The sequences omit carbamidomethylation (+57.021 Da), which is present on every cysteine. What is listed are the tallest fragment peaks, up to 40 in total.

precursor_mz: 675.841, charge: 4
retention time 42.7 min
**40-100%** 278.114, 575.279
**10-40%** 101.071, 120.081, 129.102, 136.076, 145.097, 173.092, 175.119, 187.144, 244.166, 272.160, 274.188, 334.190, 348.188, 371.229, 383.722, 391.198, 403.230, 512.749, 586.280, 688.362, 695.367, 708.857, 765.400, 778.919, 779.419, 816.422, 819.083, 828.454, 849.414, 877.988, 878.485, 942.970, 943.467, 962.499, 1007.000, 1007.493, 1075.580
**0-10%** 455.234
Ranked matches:
- KHGICVVDDFLGKETGQQIGDEVR, probability 90%
Formula: C115H186N34O39S; Monoisotopic mass: 2699.3337 Da; Matched intensity: 46%; Backbone bonds with an ion: 11 of 23; Protein match: Egl nine homolog 1 (EGLN1, Q9GZT9); Residues the ladder does not order: K1-V6, V7-D8, G12-Q17, G20-D21
Peak identities: 175.119 = y1, 274.188 = y2, 403.230 = y3, 575.279 = y5, 688.362 = y6, 816.422 = y7, 708.857 = y13^2, 765.400 = y14^2, 695.367 = b6, 348.188 = b6^2, 455.234 = b8^2, 512.749 = b9^2, 586.280 = b10^2, 942.970 = b17^2, 1007.000 = b18^2, 101.071 = immonium Q, 120.081 = immonium F, 943.467 = b17^2 iso1, 1007.493 = b18^2 iso1

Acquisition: The sample was prepared from Homo sapiens. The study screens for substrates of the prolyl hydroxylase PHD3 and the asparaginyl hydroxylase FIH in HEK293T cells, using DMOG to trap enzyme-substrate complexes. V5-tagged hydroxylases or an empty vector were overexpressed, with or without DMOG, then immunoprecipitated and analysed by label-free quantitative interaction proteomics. The sample: strain: HEK293T; medium: DMEM with 10% fetal calf serum and 2 mM glutamine; method: Q Exactive, HCD, label-free. Fragmentation = HCD.